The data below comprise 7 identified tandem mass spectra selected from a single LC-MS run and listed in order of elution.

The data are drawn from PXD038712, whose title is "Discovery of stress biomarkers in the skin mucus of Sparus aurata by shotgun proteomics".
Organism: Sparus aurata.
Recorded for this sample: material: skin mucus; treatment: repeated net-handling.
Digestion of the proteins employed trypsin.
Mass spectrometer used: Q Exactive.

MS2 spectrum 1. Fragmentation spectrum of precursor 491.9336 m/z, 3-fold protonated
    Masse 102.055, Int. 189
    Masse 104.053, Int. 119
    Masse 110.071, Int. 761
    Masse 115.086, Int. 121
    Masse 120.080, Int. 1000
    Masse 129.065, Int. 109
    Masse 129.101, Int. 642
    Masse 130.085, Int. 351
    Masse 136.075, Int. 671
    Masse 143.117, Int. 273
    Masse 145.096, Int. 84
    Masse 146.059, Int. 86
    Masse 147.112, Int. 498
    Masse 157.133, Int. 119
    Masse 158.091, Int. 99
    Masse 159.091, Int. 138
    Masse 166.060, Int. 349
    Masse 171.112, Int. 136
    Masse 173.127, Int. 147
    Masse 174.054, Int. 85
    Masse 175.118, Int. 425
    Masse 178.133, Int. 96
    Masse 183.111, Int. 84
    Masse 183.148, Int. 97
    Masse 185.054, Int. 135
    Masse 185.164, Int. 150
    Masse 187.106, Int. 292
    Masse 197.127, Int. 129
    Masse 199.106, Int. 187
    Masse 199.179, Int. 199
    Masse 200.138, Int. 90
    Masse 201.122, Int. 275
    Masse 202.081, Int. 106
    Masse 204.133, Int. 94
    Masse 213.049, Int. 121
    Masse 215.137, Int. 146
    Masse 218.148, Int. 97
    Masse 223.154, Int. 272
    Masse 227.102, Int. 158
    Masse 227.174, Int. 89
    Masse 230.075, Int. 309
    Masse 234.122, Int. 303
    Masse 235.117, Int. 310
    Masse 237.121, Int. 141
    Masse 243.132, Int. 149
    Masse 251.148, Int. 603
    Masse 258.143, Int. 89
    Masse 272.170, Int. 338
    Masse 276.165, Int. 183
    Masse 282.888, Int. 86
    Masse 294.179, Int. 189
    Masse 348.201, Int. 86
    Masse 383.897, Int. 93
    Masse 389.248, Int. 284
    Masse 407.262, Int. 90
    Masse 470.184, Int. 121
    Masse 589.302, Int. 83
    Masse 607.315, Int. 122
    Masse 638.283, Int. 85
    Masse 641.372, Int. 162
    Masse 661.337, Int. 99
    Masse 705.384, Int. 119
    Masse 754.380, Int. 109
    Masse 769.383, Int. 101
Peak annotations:
- imm(F), 120.080
- imm(H), 110.071
- y1-H2O, 129.101
- b2, 251.148
- y1, 147.112
- y1-NH3, 130.085
- a2, 223.154
- y2, 294.179
- imm(E), 102.055
- y5, 641.372
- int. PEQD, 470.184
- y3^2, 204.133
- y3, 407.262
- b3, 348.201
Putative IDs: {"LHPEQDLPHIFK": "confident"}
Theoretical neutral mass: 1472.7776 Da
Backbone bonds with an ion: 6 of 11

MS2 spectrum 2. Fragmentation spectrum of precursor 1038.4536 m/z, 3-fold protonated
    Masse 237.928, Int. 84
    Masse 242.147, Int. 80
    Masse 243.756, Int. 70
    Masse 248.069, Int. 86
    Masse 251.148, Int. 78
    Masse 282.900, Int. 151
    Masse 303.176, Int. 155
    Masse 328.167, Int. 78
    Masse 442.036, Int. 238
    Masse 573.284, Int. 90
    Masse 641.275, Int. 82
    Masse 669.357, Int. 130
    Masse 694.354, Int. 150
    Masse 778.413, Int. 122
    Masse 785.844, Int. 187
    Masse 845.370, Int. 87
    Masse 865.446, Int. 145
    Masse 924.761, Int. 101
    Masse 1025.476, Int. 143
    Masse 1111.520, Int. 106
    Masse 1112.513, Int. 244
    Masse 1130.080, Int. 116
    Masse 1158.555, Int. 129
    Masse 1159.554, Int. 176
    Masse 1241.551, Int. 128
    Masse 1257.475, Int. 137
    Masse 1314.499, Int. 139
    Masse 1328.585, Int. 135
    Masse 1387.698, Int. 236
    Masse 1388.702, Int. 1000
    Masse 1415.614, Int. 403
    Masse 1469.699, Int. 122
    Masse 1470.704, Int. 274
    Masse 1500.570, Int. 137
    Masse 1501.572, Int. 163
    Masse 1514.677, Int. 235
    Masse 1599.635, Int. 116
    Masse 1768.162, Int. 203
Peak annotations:
- y13, 1415.614
- y10, 1112.513
- y14, 1514.677
- b14 M+1, 1501.572
- y3, 303.176
- y8, 865.446
- y9, 1025.476
- b13, 1314.499
- b14, 1500.570
- b12, 1257.475
- y12, 1328.585
- y11, 1241.551
- y7, 778.413
- b15, 1599.635
- int. IGA, 242.147
- b2, 251.148
Putative IDs: {"LHSSGDGEEDTEGWVVSSESC(cam)SFQSIGAR": "probable"}
Theoretical neutral mass: 3112.3316 Da
Backbone bonds with an ion: 13 of 28

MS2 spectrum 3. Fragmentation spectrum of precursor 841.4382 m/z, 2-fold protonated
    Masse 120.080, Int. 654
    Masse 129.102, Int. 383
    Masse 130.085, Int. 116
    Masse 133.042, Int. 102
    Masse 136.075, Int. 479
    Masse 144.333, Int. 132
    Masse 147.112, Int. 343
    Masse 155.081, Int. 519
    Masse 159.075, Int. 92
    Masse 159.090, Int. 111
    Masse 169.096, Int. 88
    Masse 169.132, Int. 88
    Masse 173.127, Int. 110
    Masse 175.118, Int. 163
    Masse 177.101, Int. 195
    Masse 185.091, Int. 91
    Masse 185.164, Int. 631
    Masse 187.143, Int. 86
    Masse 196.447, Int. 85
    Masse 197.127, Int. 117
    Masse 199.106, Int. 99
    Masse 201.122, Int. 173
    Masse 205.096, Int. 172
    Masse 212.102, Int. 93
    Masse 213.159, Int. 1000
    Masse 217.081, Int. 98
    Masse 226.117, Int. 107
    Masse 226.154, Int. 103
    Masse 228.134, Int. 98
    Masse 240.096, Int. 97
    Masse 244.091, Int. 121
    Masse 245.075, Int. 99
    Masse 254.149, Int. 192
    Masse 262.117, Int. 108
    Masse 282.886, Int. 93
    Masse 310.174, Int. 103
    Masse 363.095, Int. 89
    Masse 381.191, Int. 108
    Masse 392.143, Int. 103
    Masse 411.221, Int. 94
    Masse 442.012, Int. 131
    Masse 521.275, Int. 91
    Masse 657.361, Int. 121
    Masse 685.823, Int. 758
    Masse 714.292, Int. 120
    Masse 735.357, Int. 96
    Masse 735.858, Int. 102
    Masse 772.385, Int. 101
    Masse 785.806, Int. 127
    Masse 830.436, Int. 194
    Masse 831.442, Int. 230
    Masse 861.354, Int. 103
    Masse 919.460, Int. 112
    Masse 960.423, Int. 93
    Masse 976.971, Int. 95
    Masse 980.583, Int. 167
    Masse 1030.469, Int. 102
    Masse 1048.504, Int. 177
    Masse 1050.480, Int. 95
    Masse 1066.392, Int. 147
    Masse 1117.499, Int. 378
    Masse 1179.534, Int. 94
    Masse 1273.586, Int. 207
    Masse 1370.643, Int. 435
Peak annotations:
- b2, 213.159
- y12^2, 685.823
- imm(F), 120.080
- a2, 185.164
- int. PG, 155.081
- imm(Y), 136.075
- y12, 1370.643
- y1-H2O, 129.102
- y9, 1117.499
- y1, 147.112
- y11, 1273.586
- int. VPG, 254.149
- int. VT, 201.122
- y5, 657.361
- int. VP, 197.127
- y1-NH3, 130.085
- int. VT-CO, 173.127
- y2, 310.174
- int. EDF, 392.143
- y8, 1030.469
- y13^2 M+1, 735.858
- y6, 772.385
- int. ED, 245.075
- int. SE, 217.081
- y13^2, 735.357
- y3, 411.221
- int. VP-CO, 169.132
Putative IDs: {"VLVPGVSEEDFVTYK": "confident"}
Theoretical neutral mass: 1680.8611 Da
Backbone bonds with an ion: 10 of 14

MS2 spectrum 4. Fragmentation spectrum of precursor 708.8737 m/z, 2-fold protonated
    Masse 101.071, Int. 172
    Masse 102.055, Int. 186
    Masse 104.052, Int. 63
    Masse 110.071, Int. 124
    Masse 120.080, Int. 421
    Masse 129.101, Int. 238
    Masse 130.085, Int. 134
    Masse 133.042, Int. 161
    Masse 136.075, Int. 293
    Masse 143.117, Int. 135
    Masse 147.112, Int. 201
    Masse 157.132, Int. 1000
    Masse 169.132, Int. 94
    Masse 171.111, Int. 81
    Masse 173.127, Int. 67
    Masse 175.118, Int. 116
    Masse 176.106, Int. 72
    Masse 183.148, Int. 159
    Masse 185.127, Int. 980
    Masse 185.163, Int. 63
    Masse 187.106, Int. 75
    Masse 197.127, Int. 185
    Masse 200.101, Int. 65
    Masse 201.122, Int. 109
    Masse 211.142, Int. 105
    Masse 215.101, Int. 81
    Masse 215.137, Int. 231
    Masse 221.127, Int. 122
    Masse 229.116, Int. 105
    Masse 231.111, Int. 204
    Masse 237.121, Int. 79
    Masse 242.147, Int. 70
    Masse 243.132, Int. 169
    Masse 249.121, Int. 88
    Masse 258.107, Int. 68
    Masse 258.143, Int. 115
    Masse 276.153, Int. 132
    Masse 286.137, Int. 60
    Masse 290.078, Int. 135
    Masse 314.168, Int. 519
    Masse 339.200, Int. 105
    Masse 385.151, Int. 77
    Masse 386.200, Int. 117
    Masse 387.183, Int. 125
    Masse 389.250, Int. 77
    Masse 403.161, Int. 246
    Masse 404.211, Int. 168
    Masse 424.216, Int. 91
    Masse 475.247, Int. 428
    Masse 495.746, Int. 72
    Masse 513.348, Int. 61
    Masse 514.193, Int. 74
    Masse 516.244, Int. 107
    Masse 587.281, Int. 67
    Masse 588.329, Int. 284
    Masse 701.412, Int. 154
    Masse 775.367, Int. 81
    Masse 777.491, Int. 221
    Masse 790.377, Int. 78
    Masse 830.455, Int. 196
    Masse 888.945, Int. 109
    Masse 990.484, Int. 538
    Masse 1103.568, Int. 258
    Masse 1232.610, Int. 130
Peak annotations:
- a2, 157.132
- b2, 185.127
- y8, 990.484
- b3, 314.168
- y4, 475.247
- y5, 588.329
- y9, 1103.568
- int. EIC(cam), 403.161
- y1-H2O, 129.101
- int. LE-CO, 215.137
- y1, 147.112
- y7, 830.455
- imm(E), 102.055
- imm(Q), 101.071
- int. LE, 243.132
- y3, 404.211
- imm(C(cam)), 133.042
- y6, 701.412
- int. C(cam)E, 290.078
- y1-NH3, 130.085
- y2, 276.153
- y10, 1232.610
- y3-NH3, 387.183
- y3-H2O, 386.200
- y2-H2O, 258.143
- int. LEIC(cam), 516.244
- int. EIC(cam)-H2O, 385.151
- y8^2, 495.746
- int. QE, 258.107
- b5, 587.281
- int. AQ, 200.101
Putative IDs: {"ALEIC(cam)ELLAQEK": "confident"}
Theoretical neutral mass: 1415.7330 Da
Backbone bonds with an ion: 10 of 11

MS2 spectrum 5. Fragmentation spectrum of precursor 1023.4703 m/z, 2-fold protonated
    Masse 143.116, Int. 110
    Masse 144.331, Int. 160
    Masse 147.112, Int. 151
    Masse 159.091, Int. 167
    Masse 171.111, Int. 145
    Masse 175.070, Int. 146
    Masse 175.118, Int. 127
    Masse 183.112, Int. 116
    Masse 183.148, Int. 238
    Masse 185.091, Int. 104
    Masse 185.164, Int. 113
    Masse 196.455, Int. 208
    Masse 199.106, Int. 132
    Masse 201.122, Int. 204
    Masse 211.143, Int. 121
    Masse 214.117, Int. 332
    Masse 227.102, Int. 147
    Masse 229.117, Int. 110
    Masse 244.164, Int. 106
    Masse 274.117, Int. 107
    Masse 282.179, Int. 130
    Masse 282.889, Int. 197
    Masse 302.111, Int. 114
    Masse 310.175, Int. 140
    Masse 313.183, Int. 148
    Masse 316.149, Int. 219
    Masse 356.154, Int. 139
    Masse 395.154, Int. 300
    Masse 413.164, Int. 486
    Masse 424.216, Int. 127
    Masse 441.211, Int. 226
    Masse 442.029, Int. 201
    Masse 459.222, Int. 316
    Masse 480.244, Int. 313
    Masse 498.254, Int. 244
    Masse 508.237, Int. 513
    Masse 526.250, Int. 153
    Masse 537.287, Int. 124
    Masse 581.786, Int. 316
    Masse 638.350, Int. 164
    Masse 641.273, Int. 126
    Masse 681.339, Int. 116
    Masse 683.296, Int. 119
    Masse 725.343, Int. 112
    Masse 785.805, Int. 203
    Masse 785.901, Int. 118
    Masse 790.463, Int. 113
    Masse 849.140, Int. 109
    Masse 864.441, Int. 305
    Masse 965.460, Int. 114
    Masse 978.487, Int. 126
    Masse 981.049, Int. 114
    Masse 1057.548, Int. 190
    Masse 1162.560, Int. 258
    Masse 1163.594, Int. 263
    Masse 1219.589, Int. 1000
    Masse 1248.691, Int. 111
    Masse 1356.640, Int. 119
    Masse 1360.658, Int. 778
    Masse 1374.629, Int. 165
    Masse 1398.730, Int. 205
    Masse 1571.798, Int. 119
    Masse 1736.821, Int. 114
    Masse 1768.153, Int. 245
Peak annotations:
- y11, 1219.589
- b5-H2O, 508.237
- b4, 413.164
- y7, 864.441
- b4-H2O, 395.154
- a5, 498.254
- int. DSI, 316.149
- imm(W), 159.091
- y5, 638.350
- b5, 526.250
- y1, 147.112
- y2, 310.175
- int. PSGN, 356.154
- y3, 424.216
- b6, 641.273
- y8, 978.487
- a2, 183.112
Putative IDs: {"(pyro)-QVDSIDWPSGNPETINYK": "probable"}
Theoretical neutral mass: 2044.9378 Da
Backbone bonds with an ion: 10 of 17

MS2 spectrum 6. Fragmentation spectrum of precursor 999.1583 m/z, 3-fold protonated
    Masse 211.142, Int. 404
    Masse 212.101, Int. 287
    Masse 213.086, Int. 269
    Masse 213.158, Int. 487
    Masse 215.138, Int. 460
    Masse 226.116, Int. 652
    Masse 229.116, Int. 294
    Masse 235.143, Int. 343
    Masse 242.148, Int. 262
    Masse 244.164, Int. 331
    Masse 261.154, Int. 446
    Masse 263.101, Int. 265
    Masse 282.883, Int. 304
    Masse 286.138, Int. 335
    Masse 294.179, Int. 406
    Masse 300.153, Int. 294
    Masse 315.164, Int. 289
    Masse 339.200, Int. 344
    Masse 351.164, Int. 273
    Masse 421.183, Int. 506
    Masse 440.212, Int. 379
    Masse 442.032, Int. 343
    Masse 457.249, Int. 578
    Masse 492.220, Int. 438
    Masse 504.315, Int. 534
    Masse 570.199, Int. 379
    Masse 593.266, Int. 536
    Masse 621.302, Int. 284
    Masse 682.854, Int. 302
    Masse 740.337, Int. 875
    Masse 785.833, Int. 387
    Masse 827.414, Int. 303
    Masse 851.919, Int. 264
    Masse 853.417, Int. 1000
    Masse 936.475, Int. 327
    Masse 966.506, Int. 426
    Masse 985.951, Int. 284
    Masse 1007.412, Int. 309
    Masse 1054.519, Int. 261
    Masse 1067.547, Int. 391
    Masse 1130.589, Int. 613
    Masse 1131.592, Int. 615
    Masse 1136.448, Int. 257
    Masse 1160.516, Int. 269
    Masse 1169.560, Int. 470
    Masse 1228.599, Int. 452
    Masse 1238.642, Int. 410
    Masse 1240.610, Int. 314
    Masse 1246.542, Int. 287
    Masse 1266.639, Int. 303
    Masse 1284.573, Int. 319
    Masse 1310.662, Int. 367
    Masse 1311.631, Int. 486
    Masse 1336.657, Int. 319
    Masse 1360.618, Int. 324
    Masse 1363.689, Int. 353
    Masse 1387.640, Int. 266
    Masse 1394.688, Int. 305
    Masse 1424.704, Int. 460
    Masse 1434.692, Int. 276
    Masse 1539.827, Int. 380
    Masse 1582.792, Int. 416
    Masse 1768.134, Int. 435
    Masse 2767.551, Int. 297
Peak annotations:
- y7, 853.417
- y6, 740.337
- y5, 593.266
- y3, 421.183
- y22-H2O^2, 1228.599
- y2, 261.154
- y4, 492.220
- y8, 966.506
- y9, 1067.547
- int. SPT, 286.138
- y11, 1266.639
- int. PTT, 300.153
- b5, 621.302
Putative IDs: {"MKFDVFEDFISPTTAAQTLLFTAC(cam)NK": "probable"}
Theoretical neutral mass: 2994.4507 Da
Backbone bonds with an ion: 10 of 25

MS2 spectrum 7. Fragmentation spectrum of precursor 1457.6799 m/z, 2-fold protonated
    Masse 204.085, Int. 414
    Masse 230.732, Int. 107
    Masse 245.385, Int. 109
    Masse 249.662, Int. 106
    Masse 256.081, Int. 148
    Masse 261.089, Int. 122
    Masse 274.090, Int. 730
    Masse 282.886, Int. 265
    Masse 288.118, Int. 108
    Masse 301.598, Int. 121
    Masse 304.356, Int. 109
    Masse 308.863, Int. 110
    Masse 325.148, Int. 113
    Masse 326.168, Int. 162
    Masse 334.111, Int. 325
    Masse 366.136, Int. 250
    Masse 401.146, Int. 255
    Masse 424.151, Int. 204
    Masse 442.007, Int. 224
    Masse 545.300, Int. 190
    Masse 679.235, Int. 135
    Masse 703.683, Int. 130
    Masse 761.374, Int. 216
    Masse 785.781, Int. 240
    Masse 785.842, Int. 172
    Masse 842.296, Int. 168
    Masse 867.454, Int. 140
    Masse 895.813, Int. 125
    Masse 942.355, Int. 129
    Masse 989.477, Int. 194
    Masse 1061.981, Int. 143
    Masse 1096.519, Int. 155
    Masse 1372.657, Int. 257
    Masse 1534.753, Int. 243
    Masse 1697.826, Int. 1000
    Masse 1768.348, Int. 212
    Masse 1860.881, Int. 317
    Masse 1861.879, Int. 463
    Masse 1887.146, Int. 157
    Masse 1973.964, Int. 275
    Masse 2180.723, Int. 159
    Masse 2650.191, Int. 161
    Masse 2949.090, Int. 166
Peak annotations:
- y15, 1697.826
- y16 M+1, 1861.879
- y16, 1860.881
- y17, 1973.964
- y12, 1372.657
- b4-H2O, 401.146
- int. MEY, 424.151
- b7, 842.296
- int. PLD, 326.168
- y10, 1096.519
- y8, 867.454
- b6, 679.235
- b3, 288.118
Putative IDs: {"EASMMEYVLYPLDLYNDSANYALTK": "probable"}
Theoretical neutral mass: 2913.3452 Da
Backbone bonds with an ion: 9 of 24